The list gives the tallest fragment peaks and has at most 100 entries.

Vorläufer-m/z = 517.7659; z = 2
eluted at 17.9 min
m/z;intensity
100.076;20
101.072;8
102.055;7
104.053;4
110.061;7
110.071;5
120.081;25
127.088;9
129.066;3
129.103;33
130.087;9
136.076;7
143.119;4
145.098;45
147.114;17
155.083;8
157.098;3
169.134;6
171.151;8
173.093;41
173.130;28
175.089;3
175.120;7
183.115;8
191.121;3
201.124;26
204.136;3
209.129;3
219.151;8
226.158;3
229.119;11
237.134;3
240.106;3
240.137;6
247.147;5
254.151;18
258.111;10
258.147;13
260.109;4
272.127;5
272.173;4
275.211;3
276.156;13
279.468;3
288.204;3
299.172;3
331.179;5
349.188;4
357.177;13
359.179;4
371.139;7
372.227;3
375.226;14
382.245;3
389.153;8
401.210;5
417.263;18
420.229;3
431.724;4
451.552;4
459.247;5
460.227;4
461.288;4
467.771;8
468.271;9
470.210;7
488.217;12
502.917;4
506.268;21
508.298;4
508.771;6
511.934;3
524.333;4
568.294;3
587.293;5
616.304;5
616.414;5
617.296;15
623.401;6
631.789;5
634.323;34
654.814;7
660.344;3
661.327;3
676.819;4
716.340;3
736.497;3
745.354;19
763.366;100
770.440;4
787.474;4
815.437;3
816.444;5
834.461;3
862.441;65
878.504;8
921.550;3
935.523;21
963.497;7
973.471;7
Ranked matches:
- ATVEQMVEK - 99%
Calculated mass: 1033.5114 Da
Share of listed intensity explained: 63%
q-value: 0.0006
From protein: ATP-dependent Clp protease ATP-binding subunit ClpC (SAMN02745219_02750, A0A1M6JZ95)
Precursor neutral mass: 1033.517 Da
Stretches of unproven order: none
Fragment assignments: 147.114 is y1, 276.156 is y2, 375.226 is y3, 506.268 is y4, 634.323 is y5, 763.366 is y6, 862.441 is y7, 431.724 is y7(2+), 963.497 is y8, 173.093 is b2, 401.210 is b4, 129.103 is y1-H2O, 130.087 is y1-NH3, 258.147 is y2-H2O, 616.304 is y5-H2O, 617.296 is y5-NH3, 745.354 is y6-H2O, 155.083 is b2-H2O, 254.151 is b3-H2O, 145.098 is a2, 508.771 is precursor-H2O(2+), 173.130 is int(TV-CO), 183.115 is int(TV-H2O), 201.124 is int(TV), 229.119 is int(VE), 258.111 is int(EQ), 260.109 is int(QM), 357.177 is int(VEQ), 359.179 is int(QMV), 371.139 is int(EQM-H2O), 389.153 is int(EQM), 101.072 is imm(Q), 102.055 is imm(E), 104.053 is imm(M)

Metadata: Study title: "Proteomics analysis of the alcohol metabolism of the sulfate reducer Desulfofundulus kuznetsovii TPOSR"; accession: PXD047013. The sample was sourced from Desulfofundulus sp. TPOSR. Recorded for this sample: strain: TPOSR (DSM 110707); genome: GCF_011393055.1; material: cells; treatment: lactate (20 mM) as electron donor; time: mid-exponential phase. The enzyme used for digestion was trypsin. Recorded with HCD fragmentation (instrument: Orbitrap Exploris 480).